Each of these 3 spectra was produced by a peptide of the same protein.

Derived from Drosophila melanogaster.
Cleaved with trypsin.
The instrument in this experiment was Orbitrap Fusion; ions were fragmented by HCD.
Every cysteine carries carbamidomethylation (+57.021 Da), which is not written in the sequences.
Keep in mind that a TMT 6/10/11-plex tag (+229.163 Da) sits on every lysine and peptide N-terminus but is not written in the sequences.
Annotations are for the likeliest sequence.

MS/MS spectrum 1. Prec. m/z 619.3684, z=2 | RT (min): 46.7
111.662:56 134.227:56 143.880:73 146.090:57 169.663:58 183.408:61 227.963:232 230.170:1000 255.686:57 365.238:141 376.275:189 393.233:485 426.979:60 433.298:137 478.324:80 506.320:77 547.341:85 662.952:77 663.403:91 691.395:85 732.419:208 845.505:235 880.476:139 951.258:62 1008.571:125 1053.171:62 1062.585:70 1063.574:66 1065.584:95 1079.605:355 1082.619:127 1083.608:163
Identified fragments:
  230.17 intact tag
  365.24 a1
  376.28 y1
  393.23 b1
  433.30 y2
  478.32 a2
  506.32 b2
  547.34 y3
  663.40 a4
  691.40 b4
  732.42 y5
  845.51 y6
Best match: YLNANGK (99%)

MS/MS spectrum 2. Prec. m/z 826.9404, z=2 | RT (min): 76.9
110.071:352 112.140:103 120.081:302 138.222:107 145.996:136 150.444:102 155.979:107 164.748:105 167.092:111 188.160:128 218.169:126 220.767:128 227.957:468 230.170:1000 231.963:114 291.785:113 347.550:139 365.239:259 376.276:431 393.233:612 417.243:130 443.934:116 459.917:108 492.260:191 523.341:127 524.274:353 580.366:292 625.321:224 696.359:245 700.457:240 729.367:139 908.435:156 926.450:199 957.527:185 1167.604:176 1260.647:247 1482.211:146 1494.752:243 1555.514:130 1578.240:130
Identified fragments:
  120.08 imm(F)
  230.17 intact tag
  365.24 a1
  376.28 y1
  393.23 b1
  523.34 y2
  524.27 b2
  580.37 y3
  625.32 b3
  696.36 b4
  908.44 b6-H2O
  926.45 b6
  957.53 y6
  1260.65 y9
Best match: YMTAETFGFK (99%)

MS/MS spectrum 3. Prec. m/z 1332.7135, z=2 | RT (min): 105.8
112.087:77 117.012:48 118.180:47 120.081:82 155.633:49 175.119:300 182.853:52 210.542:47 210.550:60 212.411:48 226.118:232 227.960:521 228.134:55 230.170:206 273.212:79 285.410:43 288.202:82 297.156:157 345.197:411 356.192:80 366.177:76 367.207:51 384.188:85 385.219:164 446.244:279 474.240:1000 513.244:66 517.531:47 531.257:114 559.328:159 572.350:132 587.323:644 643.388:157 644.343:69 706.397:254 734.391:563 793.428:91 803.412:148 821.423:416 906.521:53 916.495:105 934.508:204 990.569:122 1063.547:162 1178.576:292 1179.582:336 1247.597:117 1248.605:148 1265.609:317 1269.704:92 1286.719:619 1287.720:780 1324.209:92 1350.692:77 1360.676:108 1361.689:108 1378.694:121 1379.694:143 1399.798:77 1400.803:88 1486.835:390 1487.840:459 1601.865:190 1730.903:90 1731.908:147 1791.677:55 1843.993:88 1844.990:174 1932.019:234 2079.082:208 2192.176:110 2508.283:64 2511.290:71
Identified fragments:
  112.09 imm(R-NH3)
  120.08 imm(F)
  175.12 y1
  226.12 int(PQ)
  228.13 int(LN)
  230.17 intact tag
  288.20 y2
  297.16 int(PQA)
  345.20 b1
  356.19 int(AGLN)
  384.19 int(PQAS)
  385.22 y3-NH3
  446.24 a2
  474.24 b2
  531.26 int(PQASF)
  559.33 a3
  572.35 y5
  587.32 b3
  643.39 y6
  644.34 int(PQASFI)
  706.40 a4
  734.39 b4
  793.43 a5
  803.41 b5-H2O
  821.42 b5
  916.50 b6-H2O
  934.51 b6
  990.57 y9
  1063.55 b7
  1178.58 b8
  1179.58 b8 M+1
  1247.60 b9-H2O
  1248.61 b9-H2O M+1
  1265.61 b9
  1269.70 y12-NH3
  1286.72 y12
  1287.72 y12 M+1
  1350.69 a10
  1360.68 b10-H2O
  1361.69 b10-H2O M+1
  1378.69 b10
  1379.69 b10 M+1
  1399.80 y13
  1400.80 y13 M+1
  1486.84 y14
  1487.84 y14 M+1
  1601.87 y15
  1730.90 y16
  1731.91 y16 M+1
  1843.99 y17
  1844.99 y17 M+1
Best match: DELFSLEDSLPQASFIAGLNLR (99%)

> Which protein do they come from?
Protein singed (sn, Q24524).

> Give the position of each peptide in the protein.
YMTAETFGFK (36-45), YLNANGK (210-216), DELFSLEDSLPQASFIAGLNLR (265-286).

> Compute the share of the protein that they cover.
The covered part amounts to 39 of 512 residues (8%).